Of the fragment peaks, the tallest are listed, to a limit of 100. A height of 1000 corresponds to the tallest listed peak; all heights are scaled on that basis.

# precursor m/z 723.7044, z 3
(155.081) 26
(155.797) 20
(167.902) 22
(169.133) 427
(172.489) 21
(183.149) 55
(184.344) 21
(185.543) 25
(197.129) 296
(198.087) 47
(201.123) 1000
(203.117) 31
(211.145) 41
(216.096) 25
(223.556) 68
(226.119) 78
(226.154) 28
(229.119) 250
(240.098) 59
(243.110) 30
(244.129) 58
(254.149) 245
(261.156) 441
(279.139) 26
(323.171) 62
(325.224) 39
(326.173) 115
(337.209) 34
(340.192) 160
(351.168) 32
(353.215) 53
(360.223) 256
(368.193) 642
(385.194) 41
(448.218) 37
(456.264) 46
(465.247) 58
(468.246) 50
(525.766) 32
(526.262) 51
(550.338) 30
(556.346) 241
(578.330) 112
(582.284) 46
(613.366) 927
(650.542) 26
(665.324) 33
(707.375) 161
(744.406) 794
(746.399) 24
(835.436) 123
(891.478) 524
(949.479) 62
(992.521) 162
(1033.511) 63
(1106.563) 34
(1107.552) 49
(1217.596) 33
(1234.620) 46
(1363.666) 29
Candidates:
- DLPVGNPLEQNTFMGPVVNK: 0.99
Elemental formula: C96H153N25O30S | Theoretical neutral mass: 2168.0936 Da | Mass error: -1.0 ppm | Protein: L-glutamate gamma-semialdehyde dehydrogenase (rocA, A0A060HLX1) | Residues: 345-364 | Order not shown by the fragments: D1-L2, V4-L8, P16-V17, N19-K20
Marked peaks: [(155.08, "int. GP"), (169.13, "int. PV-CO"), (183.15, "int. LP-CO"), (197.13, "int. PV"), (198.09, "int. NT-H2O"), (201.12, "a2"), (211.15, "int. LP"), (216.10, "int. NT"), (229.12, "b2"), (243.11, "int. QN"), (244.13, "y2-NH3"), (254.15, "int. PVG"), (261.16, "y2"), (326.17, "b3"), (353.22, "int. GPVV"), (360.22, "y3"), (368.19, "int. PVGN"), (465.25, "int. PVGNP"), (468.25, "int. PLEQ"), (556.35, "y5"), (578.33, "int. PVGNPL"), (582.28, "int. PLEQN"), (613.37, "y6"), (744.41, "y7"), (891.48, "y8"), (992.52, "y9"), (1106.56, "y10"), (1217.60, "y11-NH3"), (1234.62, "y11"), (1363.67, "y12")]

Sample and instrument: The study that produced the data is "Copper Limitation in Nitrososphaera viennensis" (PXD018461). Biological source: Nitrososphaera viennensis EN76. Recorded for this sample: strain: EN76; material: cells; treatment: copper limitation (TETA chelator); time: 13 days; extract: TRIzol protein extract. The peptides come from proteins digested with trypsin. Instrument of acquisition: Q Exactive Plus. These are deconvoluted peaks, so an ion of higher charge, the precursor included, can appear at its 1+ m/z.